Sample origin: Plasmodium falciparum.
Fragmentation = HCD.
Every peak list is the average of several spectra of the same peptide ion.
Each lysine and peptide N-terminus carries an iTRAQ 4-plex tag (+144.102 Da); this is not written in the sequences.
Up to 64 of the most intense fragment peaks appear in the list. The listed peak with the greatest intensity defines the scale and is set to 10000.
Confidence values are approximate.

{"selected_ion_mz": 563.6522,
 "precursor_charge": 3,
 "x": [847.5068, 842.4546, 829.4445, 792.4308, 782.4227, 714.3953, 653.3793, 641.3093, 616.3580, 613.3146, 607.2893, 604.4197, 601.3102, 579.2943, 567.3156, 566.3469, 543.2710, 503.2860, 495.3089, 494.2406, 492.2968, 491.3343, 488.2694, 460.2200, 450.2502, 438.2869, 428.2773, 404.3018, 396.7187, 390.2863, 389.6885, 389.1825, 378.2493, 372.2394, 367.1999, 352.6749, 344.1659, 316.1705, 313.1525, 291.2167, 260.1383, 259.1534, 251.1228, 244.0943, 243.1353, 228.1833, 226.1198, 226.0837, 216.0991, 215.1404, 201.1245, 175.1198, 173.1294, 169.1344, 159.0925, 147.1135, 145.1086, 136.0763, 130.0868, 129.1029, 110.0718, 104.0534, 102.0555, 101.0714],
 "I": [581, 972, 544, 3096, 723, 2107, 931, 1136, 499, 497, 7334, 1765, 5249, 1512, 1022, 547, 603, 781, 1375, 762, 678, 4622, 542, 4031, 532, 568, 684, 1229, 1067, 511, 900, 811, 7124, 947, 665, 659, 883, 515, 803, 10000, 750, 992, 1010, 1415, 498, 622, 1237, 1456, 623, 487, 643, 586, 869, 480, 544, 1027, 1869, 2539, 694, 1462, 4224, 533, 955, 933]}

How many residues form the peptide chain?
Residues: 12.

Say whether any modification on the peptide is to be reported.
None.

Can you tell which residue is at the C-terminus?
K, that is, lysine.

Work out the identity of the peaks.
immonium Q = 101.07, immonium E = 102.06, intact tag = 145.11, b1 = 259.15, y1 = 291.22, b2 = 372.24, y2 = 378.25, y3 = 491.33, b4 = 601.31, y4 = 604.42, b5 = 714.40, b6 = 842.45, y6 = 847.51

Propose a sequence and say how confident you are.
NIDNLQNELLSK [high, 99%]

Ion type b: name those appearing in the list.
b1, b2, b4, b5 and b6.

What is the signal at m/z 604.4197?
What appears at m/z 604.4197 is y4, namely the last 4 residues (LLSK), charge 1+.

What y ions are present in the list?
y1, y2, y3, y4 and y6.